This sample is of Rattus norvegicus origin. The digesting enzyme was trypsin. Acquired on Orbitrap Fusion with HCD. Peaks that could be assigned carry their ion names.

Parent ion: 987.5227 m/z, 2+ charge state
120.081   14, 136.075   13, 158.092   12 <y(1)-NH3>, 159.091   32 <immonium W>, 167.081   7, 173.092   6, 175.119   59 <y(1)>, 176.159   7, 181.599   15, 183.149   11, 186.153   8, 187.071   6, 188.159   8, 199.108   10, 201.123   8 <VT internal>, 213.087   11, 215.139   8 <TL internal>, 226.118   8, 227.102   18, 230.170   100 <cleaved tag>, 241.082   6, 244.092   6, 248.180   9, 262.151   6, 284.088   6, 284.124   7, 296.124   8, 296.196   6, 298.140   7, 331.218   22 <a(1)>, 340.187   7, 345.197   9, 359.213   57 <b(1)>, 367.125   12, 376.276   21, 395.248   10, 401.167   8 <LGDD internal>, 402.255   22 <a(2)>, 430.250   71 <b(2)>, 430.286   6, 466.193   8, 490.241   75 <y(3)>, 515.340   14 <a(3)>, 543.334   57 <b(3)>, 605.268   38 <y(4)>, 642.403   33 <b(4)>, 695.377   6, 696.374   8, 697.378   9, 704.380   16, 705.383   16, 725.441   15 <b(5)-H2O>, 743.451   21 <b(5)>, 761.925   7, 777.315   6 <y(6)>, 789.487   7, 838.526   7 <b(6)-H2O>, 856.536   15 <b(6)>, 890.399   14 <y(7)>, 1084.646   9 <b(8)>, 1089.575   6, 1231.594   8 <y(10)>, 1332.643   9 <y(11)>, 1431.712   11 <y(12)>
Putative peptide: (tmt)-EAIVTLVELGDDWER [confident]
Elemental formula: C85[13C]4H141N20[15N]O29; Precursor mass error: -0.0 ppm; Explained intensity: 68%; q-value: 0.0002; Protein: Spectrin alpha chain, erythrocytic 1 (Spta1, D4A678); Residues: 176-190; Species: Rattus norvegicus; Order not fixed by the main ion series: V7-E8, G10-D11, W13-E14